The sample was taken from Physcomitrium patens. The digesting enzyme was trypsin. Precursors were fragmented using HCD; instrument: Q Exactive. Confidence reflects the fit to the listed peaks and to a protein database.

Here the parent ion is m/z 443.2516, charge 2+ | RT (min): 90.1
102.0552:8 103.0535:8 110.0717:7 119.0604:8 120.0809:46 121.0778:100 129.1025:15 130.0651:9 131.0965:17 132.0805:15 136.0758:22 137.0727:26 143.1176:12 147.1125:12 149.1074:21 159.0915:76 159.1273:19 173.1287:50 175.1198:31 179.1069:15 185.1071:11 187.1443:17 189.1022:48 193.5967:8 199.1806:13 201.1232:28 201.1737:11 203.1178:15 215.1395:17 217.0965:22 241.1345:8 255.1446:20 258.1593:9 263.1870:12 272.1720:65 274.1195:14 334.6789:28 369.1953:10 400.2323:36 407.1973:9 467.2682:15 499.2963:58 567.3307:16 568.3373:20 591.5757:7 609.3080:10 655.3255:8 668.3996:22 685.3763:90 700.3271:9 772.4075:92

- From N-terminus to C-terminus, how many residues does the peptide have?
  7 residues.

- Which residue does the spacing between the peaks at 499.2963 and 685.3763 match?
  Peak-to-peak difference 186.0800; matches tryptophan (W), residue mass 186.0793.

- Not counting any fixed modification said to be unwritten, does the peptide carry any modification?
  Negative.

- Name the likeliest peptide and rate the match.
  ISWVQPR
P(correct): 99%
Could also be: none in contention

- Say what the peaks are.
  y(6) 772.41
y(5) 685.38
imm W 159.09
y(2) 272.17
y(4) 499.30
a(2) 173.13
y(3) 400.23
y(1) 175.12
y(5)-17^2+ 334.68
b(2) 201.12
y(2)-17 255.14
internal-SW 274.12
b(3)-18 369.20

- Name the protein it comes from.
  PCI domain-containing protein (LOC112286395, A9SX33), residues 342 to 348.

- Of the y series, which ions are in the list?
  y1, y2, y3, y4, y5 and y6.

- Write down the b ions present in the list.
  b2.

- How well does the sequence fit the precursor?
  Compared with the calculated m/z (443.2507), the error amounts to +2.0 ppm.